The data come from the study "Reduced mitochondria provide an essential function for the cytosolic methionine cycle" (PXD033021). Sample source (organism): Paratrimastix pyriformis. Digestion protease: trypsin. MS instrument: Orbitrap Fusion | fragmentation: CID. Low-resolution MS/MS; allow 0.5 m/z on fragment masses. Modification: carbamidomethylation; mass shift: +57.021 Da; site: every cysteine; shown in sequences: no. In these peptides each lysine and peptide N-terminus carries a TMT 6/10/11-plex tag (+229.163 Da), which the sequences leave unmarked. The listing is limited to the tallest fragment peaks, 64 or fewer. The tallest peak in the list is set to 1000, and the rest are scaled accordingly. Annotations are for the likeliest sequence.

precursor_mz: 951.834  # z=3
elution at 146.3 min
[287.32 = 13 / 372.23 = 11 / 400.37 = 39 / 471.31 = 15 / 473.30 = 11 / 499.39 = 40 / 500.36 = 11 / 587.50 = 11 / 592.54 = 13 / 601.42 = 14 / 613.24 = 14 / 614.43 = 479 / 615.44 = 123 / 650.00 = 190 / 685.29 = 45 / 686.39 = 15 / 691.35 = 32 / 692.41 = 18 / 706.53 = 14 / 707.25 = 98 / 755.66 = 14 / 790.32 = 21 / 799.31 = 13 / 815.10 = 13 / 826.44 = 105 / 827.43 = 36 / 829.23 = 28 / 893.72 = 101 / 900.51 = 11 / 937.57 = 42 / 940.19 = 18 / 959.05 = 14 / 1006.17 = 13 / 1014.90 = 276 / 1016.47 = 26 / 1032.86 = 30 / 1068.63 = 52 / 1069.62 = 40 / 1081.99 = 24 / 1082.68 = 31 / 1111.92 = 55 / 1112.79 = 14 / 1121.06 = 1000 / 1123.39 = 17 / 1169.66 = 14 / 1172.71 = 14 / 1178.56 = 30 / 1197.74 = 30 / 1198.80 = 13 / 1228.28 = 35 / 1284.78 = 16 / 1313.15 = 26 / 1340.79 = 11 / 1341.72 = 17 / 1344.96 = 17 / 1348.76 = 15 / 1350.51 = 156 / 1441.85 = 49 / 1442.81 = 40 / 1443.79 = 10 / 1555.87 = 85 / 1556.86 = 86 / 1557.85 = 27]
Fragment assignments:
ion	m/z
b2	400.37
b4	614.43
b4 13C	615.44
b8(2+)	650.00
y6	691.35
y6 13C	692.41
b9(2+)	707.25
b6	826.44
b6 13C	827.43
b11(2+)	829.23
b12(2+)	893.72
y8	937.57
y15(2+)	1014.90
b14(2+)	1032.86
y9	1068.63
y9 13C	1069.62
b15(2+)	1081.99
y17(2+)	1121.06
y10	1197.74
y10 13C	1198.80
y12	1441.85
y12 13C	1442.81
y13	1555.87
y13 13C	1556.86
Hits:
1) GLVDPDKDNPFEMFVSSTQIR | almost certain, 99%
Formula: C121[13C]8H203N29[15N]2O39S
Calculated monoisotopic mass: 2852.4784 Da
Backbone bonds with an ion: 10 of 20
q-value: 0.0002
From protein: RNA cytidine acetyltransferase (PAPYR_794, A0ABQ8UW18)
Residues: 19-39
Taxon: Paratrimastix pyriformis
Observed mass: 2852.480 Da
Residues whose order the peaks leave open: G1-L2, V3-D4, P5-D6, K7-D8, P10-F11, S16-R21